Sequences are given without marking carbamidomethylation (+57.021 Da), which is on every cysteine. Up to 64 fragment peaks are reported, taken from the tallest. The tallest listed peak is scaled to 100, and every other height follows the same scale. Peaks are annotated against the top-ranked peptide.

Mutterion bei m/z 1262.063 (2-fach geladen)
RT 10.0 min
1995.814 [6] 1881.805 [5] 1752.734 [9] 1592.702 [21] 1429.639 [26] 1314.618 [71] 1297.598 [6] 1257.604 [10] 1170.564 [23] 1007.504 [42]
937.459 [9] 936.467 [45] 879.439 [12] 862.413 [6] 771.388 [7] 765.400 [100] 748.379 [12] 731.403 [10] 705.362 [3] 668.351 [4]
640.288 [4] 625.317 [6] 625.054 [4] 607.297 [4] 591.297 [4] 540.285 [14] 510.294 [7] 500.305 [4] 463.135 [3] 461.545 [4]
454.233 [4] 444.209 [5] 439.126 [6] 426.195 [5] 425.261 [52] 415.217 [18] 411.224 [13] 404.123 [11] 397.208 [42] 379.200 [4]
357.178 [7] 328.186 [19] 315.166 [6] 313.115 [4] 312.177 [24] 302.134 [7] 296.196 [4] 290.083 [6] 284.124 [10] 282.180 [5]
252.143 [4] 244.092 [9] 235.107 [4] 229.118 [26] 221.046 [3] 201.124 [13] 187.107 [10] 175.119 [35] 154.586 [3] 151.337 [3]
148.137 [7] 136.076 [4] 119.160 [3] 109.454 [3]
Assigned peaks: y1 at 175.119, y2 at 312.177, y3 at 425.261, y4 at 540.285, y5 at 668.351, y6 at 765.400, y7 at 879.439, y8 at 936.467, y9 at 1007.504, y10 at 1170.564, y11 at 1257.604, y12 at 1314.618, y13 at 1429.639, y14 at 1592.702, y15 at 1752.734, y16 at 1881.805, y17 at 1995.814, b2 at 229.118, b3 at 328.186, b4 at 415.217, b7 at 771.388, y6-17 at 748.379, y7-17 at 862.413, y12-17 at 1297.598, b4-18 at 397.208, b5-18 at 510.294, b6-17 at 625.317, a2 at 201.124, int. VS at 187.107, int. YA at 235.107, int. NE at 244.092, int. DVS-18 at 284.124, int. DVS at 302.134, int. SIN at 315.166, int. INE at 357.178, int. NEC at 404.123, int. CYD at 439.126, int. SINE at 444.209, imm. Y at 136.076
Peptide: IDVSINECYDGSYAGNPQDIHR [99%]
Mods: only the fixed ones
Elemental formula: C106H159N31O39S
Cleavages seen: 20 of 21
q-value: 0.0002
Stretches of unproven order: I1-D2

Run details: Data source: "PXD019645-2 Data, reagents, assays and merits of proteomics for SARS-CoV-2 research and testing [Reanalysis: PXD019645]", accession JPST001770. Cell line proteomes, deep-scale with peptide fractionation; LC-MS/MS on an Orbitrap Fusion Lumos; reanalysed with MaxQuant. The proteins underwent trypsin digestion. The experiment used Orbitrap Fusion Lumos as its mass spectrometer.